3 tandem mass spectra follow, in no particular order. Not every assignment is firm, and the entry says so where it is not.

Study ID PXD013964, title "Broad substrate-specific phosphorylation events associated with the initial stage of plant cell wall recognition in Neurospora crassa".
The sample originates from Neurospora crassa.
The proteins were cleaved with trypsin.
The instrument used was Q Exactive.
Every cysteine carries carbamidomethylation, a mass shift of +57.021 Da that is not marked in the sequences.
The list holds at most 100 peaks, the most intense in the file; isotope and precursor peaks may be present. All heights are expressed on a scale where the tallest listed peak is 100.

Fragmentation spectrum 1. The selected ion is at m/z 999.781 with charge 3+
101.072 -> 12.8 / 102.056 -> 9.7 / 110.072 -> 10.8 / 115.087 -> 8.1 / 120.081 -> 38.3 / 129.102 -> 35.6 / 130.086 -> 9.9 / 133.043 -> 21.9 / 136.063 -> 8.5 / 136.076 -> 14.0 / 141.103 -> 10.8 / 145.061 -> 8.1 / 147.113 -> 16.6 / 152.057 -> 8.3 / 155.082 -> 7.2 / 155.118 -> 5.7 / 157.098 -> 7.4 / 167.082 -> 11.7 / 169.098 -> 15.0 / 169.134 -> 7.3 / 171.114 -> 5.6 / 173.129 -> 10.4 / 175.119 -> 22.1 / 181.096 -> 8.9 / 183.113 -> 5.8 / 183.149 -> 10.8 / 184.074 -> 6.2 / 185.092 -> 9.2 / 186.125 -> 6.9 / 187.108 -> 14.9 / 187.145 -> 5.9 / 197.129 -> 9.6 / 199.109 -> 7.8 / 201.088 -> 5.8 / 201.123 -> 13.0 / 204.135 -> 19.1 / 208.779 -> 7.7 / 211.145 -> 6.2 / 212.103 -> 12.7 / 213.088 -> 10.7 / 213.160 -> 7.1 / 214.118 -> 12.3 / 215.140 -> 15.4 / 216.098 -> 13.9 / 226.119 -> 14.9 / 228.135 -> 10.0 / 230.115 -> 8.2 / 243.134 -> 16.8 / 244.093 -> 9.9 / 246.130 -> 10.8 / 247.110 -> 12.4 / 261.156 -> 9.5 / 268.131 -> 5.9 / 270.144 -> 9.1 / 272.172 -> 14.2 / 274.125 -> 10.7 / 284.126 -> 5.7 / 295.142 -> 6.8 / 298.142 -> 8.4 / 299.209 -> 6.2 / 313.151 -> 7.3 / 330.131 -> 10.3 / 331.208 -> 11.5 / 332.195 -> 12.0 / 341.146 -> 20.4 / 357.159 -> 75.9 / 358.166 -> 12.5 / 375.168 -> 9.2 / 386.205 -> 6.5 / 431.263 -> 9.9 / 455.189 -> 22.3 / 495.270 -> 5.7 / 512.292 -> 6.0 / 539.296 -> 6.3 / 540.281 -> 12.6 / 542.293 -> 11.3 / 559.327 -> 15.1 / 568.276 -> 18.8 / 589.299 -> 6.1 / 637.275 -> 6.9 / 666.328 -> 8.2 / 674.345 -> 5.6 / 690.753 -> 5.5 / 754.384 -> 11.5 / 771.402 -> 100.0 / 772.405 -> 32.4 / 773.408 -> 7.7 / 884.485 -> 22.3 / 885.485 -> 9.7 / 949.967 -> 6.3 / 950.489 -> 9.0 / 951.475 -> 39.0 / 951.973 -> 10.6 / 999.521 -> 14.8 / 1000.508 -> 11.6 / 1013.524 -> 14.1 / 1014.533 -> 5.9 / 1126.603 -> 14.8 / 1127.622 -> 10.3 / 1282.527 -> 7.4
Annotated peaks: 101.072 -> immonium Q, 102.056 -> immonium E, 129.102 -> y1-H2O, 130.086 -> y1-NH3, 133.043 -> immonium C(cam), 145.061 -> b2, 147.113 -> y1, 186.125 -> y2-H2O, 187.108 -> y2-NH3, 204.135 -> y2, 216.098 -> b3, 226.119 -> internal-GAP, 270.144 -> internal-APT, 295.142 -> b4-H2O, 299.209 -> y3-H2O, 313.151 -> b4, 341.146 -> internal-PDQ, 386.205 -> y7^2, 431.263 -> y4, 455.189 -> internal-PDQN, 542.293 -> y5-NH3, 559.327 -> y5, 568.276 -> internal-PDQNL, 674.345 -> y6, 771.402 -> y7, 772.405 -> y7 isotope, 773.408 -> y7 2nd isotope, 884.485 -> y8, 885.485 -> y8 isotope, 1013.524 -> y9, 1014.533 -> y9 isotope, 1126.603 -> y10
Likeliest peptide: SGAPTSNEDSGDTVCLT(+79.97)VLEIPDQNLGK
Conf.: long shot
Also possible: SGAPTS(+79.97)NEDSGDTVCLTVLEIPDQNLGK - long shot; SGAPTSNEDSGDT(+79.97)VCLTVLEIPDQNLGK - long shot; SGAPT(+79.97)SNEDSGDTVCLTVLEIPDQNLGK - long shot
These differ only in where the modification sits.

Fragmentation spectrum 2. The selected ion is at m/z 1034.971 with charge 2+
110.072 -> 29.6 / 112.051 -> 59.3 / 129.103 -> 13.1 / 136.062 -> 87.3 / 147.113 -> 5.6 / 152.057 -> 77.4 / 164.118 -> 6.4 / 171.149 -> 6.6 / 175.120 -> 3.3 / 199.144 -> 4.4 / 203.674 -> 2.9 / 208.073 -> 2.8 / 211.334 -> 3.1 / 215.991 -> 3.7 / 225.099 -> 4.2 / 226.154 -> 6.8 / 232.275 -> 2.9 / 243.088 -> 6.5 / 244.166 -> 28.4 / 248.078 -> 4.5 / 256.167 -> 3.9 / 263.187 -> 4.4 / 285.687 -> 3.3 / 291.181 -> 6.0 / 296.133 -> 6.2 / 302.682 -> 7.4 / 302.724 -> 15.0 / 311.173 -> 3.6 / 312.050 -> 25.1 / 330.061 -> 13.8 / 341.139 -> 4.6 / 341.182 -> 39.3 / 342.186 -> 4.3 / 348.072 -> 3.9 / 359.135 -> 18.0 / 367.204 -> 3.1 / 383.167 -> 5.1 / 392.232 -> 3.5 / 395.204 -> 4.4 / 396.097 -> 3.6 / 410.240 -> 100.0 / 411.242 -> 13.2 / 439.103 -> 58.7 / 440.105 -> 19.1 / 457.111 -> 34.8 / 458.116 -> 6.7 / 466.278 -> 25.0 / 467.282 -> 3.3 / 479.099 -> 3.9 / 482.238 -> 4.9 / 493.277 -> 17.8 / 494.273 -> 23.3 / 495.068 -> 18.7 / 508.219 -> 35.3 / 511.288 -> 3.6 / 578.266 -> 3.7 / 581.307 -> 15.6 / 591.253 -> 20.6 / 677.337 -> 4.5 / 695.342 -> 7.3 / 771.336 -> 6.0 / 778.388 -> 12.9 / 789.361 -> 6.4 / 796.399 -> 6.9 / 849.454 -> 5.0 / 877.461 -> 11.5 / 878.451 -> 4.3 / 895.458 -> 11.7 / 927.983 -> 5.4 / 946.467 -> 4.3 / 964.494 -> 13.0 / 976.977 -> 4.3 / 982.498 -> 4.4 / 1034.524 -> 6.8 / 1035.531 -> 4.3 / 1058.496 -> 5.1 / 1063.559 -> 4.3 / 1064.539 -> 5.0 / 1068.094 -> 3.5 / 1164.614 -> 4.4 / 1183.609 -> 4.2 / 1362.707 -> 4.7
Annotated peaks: 110.072 -> immonium H, 129.103 -> y1-H2O, 147.113 -> y1, 171.149 -> a2, 199.144 -> b2, 226.154 -> y2-H2O, 244.166 -> y2, 383.167 -> internal-TGHS, 395.204 -> internal-VTGH, 410.240 -> y4-H3PO4, 411.242 -> y4-H3PO4 isotope, 466.278 -> a5, 467.282 -> a5 isotope, 494.273 -> b5, 508.219 -> y4, 511.288 -> y5-H3PO4, 581.307 -> b6, 591.253 -> y5-H2O, 677.337 -> b7-H2O, 695.342 -> b7, 778.388 -> b8-H2O, 789.361 -> y7-H2O, 796.399 -> b8, 877.461 -> b9-H2O, 878.451 -> b9-NH3, 895.458 -> b9, 964.494 -> b10-H2O, 982.498 -> b10, 1063.559 -> b11-H2O, 1064.539 -> b11-NH3, 1164.614 -> b12-H3PO4, 1362.707 -> b14-H3PO4
Likeliest peptide: VVTGHSNTVSVT(+79.97)PTTPS(+79.97)PK
Conf.: likely
Also possible: VVTGHSNTVSVTPTT(+79.97)PS(+79.97)PK - long shot
These differ only in where the modification sits.

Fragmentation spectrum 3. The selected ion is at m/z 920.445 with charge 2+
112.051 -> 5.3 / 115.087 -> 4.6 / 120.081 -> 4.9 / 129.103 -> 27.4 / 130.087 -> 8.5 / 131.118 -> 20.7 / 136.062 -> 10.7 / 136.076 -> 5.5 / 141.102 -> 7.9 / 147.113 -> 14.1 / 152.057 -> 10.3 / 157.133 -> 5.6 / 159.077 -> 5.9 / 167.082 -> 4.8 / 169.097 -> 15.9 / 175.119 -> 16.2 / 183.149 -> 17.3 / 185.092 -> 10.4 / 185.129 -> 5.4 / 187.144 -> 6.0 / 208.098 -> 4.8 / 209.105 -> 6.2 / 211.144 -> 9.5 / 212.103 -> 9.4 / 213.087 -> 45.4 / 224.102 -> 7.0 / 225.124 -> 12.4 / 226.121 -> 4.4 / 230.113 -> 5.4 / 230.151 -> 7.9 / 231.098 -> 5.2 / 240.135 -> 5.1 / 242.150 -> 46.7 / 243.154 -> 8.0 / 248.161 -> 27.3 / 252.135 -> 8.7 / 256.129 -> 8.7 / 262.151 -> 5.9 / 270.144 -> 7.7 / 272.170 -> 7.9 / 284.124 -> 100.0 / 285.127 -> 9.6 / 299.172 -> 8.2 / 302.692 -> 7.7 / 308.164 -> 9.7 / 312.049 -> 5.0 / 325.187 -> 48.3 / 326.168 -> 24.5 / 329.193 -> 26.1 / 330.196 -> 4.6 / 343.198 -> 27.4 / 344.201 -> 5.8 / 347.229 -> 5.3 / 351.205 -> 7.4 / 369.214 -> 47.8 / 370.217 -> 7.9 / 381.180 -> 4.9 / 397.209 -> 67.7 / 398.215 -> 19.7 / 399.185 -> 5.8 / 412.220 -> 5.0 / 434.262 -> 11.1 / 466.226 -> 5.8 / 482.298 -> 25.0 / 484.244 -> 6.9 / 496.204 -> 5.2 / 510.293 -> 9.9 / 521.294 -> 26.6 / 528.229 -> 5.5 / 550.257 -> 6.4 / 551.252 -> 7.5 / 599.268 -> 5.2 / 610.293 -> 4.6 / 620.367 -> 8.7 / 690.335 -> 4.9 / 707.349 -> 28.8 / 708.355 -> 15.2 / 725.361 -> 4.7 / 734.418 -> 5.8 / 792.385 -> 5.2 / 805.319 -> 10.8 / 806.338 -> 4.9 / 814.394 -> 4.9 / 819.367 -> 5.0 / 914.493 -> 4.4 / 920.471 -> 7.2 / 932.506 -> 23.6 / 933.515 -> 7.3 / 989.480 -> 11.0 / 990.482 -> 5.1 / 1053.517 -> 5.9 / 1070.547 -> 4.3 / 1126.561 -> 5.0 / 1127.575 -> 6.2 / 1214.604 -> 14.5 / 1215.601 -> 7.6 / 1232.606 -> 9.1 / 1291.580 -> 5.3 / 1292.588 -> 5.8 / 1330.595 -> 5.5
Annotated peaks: 129.103 -> y1-H2O, 130.087 -> y1-NH3, 147.113 -> y1, 183.149 -> a2, 211.144 -> b2, 230.151 -> y2-H2O, 248.161 -> y2, 284.124 -> internal-PDA, 285.127 -> internal-PDA isotope, 308.164 -> b3-H2O, 326.168 -> b3, 347.229 -> y3, 369.214 -> a4, 370.217 -> a4 isotope, 397.209 -> b4, 398.215 -> b4 isotope, 412.220 -> internal-PTNV, 434.262 -> y4, 482.298 -> a5, 484.244 -> internal-PDAIS, 510.293 -> b5, 521.294 -> y5, 550.257 -> y10^2, 620.367 -> y6, 914.493 -> y9-H2O, 932.506 -> y9, 933.515 -> y9 isotope, 1232.606 -> y13-H3PO4, 1330.595 -> y13
Likeliest peptide: IPDAISGSS(+79.97)PTNVSSVTK
Conf.: likely
Also possible: IPDAIS(+79.97)GSSPTNVSSVTK - long shot; IPDAISGS(+79.97)SPTNVSSVTK - long shot
These differ only in where the modification sits.